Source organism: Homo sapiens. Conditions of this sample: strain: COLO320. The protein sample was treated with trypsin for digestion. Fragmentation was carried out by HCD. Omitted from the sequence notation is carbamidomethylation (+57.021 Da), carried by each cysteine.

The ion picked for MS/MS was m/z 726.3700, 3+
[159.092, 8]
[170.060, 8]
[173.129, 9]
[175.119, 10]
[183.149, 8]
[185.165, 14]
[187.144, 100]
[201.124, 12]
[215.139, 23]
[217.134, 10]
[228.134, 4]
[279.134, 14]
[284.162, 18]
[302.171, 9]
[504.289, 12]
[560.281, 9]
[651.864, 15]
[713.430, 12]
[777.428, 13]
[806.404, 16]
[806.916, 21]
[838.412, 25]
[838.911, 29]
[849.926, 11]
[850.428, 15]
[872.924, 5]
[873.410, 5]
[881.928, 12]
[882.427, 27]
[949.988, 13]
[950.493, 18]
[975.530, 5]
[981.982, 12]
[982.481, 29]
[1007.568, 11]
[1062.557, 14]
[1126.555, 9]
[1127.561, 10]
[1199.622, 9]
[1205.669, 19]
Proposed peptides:
1. TLSISPLSDHSFDLQTM[+15.9949]IR | good
Modifications: oxidation on M17; Chemical formula: C94H153N25O32S; Monoisotopic mass: 2176.0834 Da; Mass error: +2.2 ppm; Explained intensity: 61%; Protein: Transcriptional activator GLI3 (GLI3, P10071); Protein positions: 293-311; Taxon: Homo sapiens; Precursor neutral mass: 2176.088 Da
Fragment annotation: 175.119 y1 | 187.144 a2 | 215.139 b2 | 284.162 b3-H2O | 302.171 b3 | 713.430 y6-CH4SO | 777.428 y6 | 838.412 y14(2+) | 838.911 y14(2+) iso1 | 849.926 y15-CH4SO(2+) | 850.428 y15-CH4SO(2+) iso1 | 872.924 y15-H2O(2+) | 873.410 y15-NH3(2+) | 881.928 y15(2+) | 949.988 y17-CH4SO(2+) | 950.493 y17-CH4SO(2+) iso1 | 975.530 y8-CH4SO | 981.982 y17(2+) | 1062.557 y9-CH4SO | 1126.555 y9 | 1127.561 y9 iso1 | 1199.622 y10-CH4SO